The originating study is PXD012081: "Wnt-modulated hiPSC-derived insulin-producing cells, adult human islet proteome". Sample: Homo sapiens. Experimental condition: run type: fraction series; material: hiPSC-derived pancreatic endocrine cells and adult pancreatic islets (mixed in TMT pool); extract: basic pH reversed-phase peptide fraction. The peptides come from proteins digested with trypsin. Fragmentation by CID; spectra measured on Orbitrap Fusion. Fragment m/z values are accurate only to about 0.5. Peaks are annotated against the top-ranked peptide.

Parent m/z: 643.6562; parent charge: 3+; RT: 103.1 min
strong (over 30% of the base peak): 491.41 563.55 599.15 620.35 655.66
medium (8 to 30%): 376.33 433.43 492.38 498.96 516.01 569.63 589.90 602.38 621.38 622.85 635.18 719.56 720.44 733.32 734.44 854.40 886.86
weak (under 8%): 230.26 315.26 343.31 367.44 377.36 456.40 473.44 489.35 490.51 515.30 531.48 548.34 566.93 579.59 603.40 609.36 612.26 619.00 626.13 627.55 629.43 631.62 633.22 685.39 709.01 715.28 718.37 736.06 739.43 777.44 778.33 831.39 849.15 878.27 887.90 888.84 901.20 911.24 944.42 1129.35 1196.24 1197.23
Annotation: y1 +K[TMT6plex] = 376.33, y2 +D = 491.41, y3 +E = 620.35, y4 +L = 733.32, b2 +[TMT6plex]-QM = 489.35, b6++ = 498.96, b7++ +E = 563.55, b8++ +A = 599.15, b9++ +L = 655.66, y3-H2O = 602.38, b4-H2O = 718.37, b5-H2O = 831.39, b8-H2O++ = 589.90, a3 = 548.34, y1 iso1 = 377.36, y2 iso1 = 492.38, y3 iso1 = 621.38
Match: [TMT6plex]-QMSC[Carbamidomethyl]LM[Oxidation]EALEDK[TMT6plex]
Confidence in the match: 98%
Modifications: a TMT 6/10/11-plex tag on the N-terminus, carbamidomethylation on C4, oxidation on M6 and a TMT 6/10/11-plex tag on K12
Molecular formula: C74[13C]8H139N17[15N]2O27S3
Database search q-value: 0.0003
Protein match: Golgi apparatus protein 1 (GLG1, Q92896)
Location: 1089-1100
Precursor neutral mass: 1927.947 Da